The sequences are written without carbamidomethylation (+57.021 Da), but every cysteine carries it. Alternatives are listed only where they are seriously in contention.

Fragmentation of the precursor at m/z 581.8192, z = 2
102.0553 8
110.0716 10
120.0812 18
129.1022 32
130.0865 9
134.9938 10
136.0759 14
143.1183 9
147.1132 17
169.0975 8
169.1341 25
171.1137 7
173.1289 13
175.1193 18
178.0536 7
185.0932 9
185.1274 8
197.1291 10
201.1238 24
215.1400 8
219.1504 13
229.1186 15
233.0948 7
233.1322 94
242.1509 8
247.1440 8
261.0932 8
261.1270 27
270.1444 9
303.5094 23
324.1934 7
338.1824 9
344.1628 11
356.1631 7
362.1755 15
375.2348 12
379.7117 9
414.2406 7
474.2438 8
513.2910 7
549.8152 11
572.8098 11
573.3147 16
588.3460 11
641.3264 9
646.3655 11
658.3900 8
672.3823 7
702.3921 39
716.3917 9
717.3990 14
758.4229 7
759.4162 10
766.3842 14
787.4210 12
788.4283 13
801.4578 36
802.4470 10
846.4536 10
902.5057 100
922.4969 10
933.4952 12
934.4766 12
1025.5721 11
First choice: M[Oxidation]ITVNNVSLR
Estimated probability: 99%
Modified residues: oxidation on M1
Calculated mass: 1161.6176 Da
Error: +5.4 ppm
Share of listed intensity explained: 41%
Observed mass: 1161.624 Da
Annotated peaks: [(902.5057, "y8"), (233.1322, "a2"), (702.3921, "y6"), (801.4578, "y7"), (261.1270, "b2"), (175.1193, "y1"), (362.1755, "b3"), (375.2348, "y3"), (344.1628, "b3-H2O"), (549.8152, "prec-CH4SO 2+"), (588.3460, "y5"), (572.8098, "prec-H2O 2+"), (197.1291, "b2-CH4SO")]

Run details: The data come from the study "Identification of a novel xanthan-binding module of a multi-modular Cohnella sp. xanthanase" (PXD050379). The sample was prepared from Cohnella sp. Conditions of this sample: strain: 56 VKM B-36720; genome: JAZDQE000000000; material: culture supernatant (secretome); extract: in-gel tryptic digest. The peptides come from proteins digested with trypsin. Setup: Q Exactive HF, HCD.